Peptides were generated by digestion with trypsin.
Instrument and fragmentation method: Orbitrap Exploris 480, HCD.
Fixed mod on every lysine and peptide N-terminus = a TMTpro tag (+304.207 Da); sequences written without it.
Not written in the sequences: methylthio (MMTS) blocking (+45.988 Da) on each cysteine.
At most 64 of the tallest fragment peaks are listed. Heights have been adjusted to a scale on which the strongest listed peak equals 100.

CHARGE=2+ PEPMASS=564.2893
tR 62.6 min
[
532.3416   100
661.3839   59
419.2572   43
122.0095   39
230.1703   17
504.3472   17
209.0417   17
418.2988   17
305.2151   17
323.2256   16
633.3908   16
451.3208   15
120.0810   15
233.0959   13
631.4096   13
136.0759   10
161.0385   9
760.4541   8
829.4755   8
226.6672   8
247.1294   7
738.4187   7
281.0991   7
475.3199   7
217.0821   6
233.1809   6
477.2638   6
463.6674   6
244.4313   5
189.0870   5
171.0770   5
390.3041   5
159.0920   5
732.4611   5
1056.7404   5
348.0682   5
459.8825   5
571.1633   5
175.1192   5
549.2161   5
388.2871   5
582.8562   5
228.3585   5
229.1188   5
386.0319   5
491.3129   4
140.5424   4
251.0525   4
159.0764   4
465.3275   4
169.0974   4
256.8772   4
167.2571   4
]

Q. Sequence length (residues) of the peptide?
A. A total of 8 residues.

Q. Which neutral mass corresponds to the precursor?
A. 1126.564 Da, which is the difference m/z − 1.00728 multiplied by 2.

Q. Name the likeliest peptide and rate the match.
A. LGGEVSCL
Probability: 98%
Also possible: n/a

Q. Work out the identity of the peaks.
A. y2 281.0991, whole tag 305.2151, a1 390.3041, b1 418.2988, b2 475.3199, a3 504.3472, b3 532.3416, a4 633.3908, b4 661.3839, a5 732.4611, b5 760.4541, b6-H2O 829.4755

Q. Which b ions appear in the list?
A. b1, b2, b3, b4 and b5.

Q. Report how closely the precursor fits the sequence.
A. m/z calculated: 564.2916. Resulting error: -4.1 ppm.